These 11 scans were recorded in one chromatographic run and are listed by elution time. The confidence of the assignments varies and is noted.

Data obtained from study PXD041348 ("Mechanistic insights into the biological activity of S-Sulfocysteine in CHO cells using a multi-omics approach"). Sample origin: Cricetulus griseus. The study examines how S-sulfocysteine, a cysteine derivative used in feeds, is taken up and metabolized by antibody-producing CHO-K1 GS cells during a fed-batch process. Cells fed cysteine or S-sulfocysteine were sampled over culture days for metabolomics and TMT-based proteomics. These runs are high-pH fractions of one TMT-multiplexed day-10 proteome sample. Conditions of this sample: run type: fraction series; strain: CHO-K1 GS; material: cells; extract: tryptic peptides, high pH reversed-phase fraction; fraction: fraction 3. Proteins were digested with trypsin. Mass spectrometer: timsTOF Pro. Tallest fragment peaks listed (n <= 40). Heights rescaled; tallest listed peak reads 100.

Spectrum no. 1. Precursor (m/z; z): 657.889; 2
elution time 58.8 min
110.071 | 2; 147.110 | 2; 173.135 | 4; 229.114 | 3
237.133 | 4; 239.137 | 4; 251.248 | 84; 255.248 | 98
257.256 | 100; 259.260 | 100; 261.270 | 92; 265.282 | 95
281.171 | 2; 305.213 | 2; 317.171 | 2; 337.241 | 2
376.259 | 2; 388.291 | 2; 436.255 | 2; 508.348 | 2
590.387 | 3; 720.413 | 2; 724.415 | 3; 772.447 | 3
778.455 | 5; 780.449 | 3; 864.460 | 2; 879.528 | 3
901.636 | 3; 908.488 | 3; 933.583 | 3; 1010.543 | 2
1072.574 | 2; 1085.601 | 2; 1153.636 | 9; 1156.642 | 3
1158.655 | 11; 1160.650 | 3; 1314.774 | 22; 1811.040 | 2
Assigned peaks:
mz,ion
508.348,y2
780.449,y5
879.528,y6
436.255,b1
720.413,b4
864.460,b6
1314.774,precursor
Best match: (+304.21)-MVGQSGK(+304.21) (90%)
Modifications: a TMTpro tag on the N-terminus and a TMTpro tag on K7 | Cleavages seen: 5 of 6

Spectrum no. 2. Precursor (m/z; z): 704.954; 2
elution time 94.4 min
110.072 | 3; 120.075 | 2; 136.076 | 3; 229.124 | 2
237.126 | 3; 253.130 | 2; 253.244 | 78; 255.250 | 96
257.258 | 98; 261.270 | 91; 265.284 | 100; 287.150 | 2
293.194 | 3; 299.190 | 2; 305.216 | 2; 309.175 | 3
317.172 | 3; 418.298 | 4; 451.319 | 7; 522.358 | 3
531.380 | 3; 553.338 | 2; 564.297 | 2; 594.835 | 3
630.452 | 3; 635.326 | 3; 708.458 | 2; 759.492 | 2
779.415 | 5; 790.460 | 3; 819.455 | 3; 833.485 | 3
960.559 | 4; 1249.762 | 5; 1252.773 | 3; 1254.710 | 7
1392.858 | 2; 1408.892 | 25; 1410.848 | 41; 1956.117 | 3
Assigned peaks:
mz,ion
451.319,y1
522.358,y2
418.298,b1
531.380,b2
630.452,b3
759.492,b4
1408.892,precursor
305.216,whole tag
Best match: (+304.21)-LLVEQAK(+304.21) (60%) or (+304.21)-LIVEQAK(+304.21) (30%)
These differ only by I and L, which have the same mass.

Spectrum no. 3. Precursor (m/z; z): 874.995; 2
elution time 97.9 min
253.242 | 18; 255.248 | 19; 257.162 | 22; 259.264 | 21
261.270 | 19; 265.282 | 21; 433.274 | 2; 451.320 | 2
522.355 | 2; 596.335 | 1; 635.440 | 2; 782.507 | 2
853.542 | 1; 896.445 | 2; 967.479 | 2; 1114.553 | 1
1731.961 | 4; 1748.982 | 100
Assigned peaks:
mz,ion
451.320,y1
522.355,y2
635.440,y3
782.507,y4
853.542,y5
433.274,b1
596.335,b2
896.445,b5
967.479,b6
1114.553,b7
1748.982,precursor
Best match: (+304.21)-QYGNEAFLAK(+304.21) (90%)
Modifications: a TMTpro tag on the N-terminus and a TMTpro tag on K10 | Cleavages seen: 7 of 9

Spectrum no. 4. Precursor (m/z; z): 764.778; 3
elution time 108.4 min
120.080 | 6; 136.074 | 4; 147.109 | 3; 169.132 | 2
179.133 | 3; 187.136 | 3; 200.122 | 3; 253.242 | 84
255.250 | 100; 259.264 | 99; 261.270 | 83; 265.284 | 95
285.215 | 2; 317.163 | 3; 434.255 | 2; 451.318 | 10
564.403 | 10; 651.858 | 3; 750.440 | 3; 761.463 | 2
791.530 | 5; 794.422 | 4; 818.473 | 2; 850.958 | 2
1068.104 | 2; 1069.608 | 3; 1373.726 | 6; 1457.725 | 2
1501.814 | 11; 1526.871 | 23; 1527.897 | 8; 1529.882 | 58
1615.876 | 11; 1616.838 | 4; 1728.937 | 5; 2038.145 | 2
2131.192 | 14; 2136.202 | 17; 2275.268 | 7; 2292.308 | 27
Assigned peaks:
mz,ion
451.318,y1
564.403,y2
791.530,y4
651.858,b5++
1373.726,b6
1501.814,b7
1728.937,b9
2292.308,precursor
120.080,imm. F
Best match: (+304.21)-C(+57.02)K(+304.21)FEEAQNILK(+304.21) (90%)
Modifications: a TMTpro tag on the N-terminus, carbamidomethylation on C1, a TMTpro tag on K2 and a TMTpro tag on K11 | Cleavages seen: 5 of 10

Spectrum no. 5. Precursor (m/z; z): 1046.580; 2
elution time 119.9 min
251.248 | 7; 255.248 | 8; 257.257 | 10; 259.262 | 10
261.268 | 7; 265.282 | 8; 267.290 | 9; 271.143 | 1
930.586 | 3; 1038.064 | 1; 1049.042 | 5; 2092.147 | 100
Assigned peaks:
mz,ion
1038.064,precursor-NH3++
2092.147,precursor
Best match: (+304.21)-LQGEVVAFDYQSK(+304.21) (60%) or something unlisted (40%)

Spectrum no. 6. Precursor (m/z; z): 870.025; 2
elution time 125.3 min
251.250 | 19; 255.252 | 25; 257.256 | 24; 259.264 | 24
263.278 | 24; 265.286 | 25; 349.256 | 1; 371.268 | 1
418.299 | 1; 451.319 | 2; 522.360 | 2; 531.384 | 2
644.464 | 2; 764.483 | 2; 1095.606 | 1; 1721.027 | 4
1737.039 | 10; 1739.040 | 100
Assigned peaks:
mz,ion
451.319,y1
522.360,y2
764.483,y4
1095.606,y7
418.299,b1
531.384,b2
644.464,b3
1739.040,precursor
Best match: (+304.21)-LLLSEDEIAK(+304.21) (90%)
Modifications: a TMTpro tag on the N-terminus and a TMTpro tag on K10 | Cleavages seen: 6 of 9 | Protein: Phosphopantothenate--cysteine ligase (Ppcs, G3IEX5)

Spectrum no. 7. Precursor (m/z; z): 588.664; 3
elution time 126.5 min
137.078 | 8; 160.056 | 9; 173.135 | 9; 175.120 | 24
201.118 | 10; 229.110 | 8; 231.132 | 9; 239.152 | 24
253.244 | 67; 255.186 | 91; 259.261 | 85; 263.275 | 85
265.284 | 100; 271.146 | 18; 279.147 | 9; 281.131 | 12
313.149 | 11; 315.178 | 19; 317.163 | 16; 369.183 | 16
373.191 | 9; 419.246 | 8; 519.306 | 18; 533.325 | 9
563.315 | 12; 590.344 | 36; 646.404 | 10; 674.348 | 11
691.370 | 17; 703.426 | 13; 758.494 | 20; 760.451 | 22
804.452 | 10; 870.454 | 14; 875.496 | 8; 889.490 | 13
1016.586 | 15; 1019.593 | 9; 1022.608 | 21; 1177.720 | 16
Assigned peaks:
mz,ion
175.120,y1
563.315,y5
691.370,y6
804.452,y7
875.496,y8
519.306,b2
590.344,b3
703.426,b4
760.451,b5
889.490,b6
674.348,y6-NH3
Best match: (+304.21)-VDALGEALQTTVSR (99%)
Modifications: a TMTpro tag on the N-terminus | Cleavages seen: 9 of 13

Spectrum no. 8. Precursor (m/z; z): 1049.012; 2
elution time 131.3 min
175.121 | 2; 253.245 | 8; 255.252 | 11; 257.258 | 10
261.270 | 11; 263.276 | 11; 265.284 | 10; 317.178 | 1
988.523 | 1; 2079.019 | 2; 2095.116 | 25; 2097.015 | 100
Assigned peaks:
mz,ion
175.121,y1
988.523,y8
2097.015,precursor
Best match: (+304.21)-GC(+57.02)GVGQMDWTQDLGLR (60%) or something unlisted (40%)

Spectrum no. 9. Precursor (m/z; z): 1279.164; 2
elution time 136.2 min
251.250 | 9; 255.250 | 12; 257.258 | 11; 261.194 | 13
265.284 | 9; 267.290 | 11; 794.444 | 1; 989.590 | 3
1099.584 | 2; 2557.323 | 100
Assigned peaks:
mz,ion
989.590,y6
794.444,b5
1099.584,b8
2557.323,precursor
Best match: (+304.21)-MASSIFGTPEENPPSWAK(+304.21) (60%) or something unlisted (40%)

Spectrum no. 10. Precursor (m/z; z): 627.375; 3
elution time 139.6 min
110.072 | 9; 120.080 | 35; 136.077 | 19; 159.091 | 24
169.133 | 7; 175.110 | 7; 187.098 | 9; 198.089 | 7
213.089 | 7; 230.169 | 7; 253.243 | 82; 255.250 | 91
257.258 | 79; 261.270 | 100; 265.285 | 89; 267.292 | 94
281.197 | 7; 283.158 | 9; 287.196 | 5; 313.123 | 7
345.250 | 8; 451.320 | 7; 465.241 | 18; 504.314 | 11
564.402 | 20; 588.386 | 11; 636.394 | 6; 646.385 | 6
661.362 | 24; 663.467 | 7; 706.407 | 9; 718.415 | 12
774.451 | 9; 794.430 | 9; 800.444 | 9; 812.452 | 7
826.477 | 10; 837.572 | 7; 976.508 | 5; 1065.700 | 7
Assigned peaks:
mz,ion
451.320,y1
564.402,y2
663.467,y3
465.241,b1
661.362,b3
774.451,b4
Best match: (+304.21)-C(+57.02)PVLSLQDVIK(+304.21) (90%)
Modifications: a TMTpro tag on the N-terminus, carbamidomethylation on C1 and a TMTpro tag on K11 | Cleavages seen: 6 of 10 | Protein: NOP14 nucleolar protein (Nop14, A0A8C2LPU1)

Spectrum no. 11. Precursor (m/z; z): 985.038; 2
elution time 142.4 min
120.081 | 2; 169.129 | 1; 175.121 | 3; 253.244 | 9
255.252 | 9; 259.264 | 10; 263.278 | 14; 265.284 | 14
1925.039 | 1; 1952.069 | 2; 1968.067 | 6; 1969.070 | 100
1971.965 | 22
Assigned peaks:
mz,ion
175.121,y1
1969.070,precursor
120.081,imm. F
Best match: (+304.21)-QEGLTFFGTELAPVR (60%) or something unlisted (40%)